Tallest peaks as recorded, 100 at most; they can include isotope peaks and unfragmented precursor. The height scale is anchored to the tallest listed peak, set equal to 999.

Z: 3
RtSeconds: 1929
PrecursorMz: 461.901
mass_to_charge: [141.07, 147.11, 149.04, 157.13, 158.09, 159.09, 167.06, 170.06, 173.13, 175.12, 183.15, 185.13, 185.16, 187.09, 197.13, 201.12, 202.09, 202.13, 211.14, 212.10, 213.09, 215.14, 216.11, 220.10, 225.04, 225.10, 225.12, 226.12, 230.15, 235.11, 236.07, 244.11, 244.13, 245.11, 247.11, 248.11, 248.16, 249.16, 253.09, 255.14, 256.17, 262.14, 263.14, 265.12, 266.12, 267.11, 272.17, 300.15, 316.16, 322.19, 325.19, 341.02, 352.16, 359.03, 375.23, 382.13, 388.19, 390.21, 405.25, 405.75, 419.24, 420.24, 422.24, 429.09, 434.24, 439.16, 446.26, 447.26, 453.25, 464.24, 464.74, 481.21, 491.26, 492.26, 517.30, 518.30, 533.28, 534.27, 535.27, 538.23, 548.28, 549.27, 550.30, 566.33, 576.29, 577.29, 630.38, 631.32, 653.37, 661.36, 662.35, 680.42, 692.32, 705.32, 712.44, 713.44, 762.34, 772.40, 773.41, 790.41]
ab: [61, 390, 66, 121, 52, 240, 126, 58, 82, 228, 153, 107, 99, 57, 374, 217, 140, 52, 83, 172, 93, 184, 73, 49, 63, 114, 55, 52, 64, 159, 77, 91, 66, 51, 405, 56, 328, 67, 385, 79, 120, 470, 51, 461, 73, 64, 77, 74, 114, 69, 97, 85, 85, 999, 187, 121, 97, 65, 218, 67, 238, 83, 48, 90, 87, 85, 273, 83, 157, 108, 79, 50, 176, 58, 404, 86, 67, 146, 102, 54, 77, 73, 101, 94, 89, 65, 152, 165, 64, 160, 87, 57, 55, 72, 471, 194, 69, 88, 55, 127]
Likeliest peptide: ELVDHEGIGWTK 0.99
Modified residues: none
Intensity explained: 18%
Cleavages seen: 7 of 11
Assignments:
- 147.11: y1
- 248.16: y2
- 159.09: imm W
- 215.14: a2
- 491.26: y4
- 661.36: y6
- 790.41: y7
- 464.24: y8^2
- 772.40: y7-18
- 434.24: y3
- 464.74: y8^2 iso1
- 705.32: b6-18
- 762.34: b7-18
- 322.19: y6-18^2
- 249.16: y2 iso1
- 230.15: y2-18
- 492.26: y4 iso1
- 225.12: b2-18
- 773.41: y7-18 iso1

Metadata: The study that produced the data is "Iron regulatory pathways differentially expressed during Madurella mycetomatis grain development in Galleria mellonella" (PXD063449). Sampled organism(s): Madurella mycetomatis. Sample details: strain: MM55; material: mycelia; treatment: iron limitation; time: 7 days; medium: iron-deplete yeast nitrogen base with glucose and glutamine, pH 6.5; extract: SDS lysate, FASP tryptic digest. Proteolysis was carried out with trypsin. The instrument in this experiment was Q Exactive; ions were fragmented by HCD.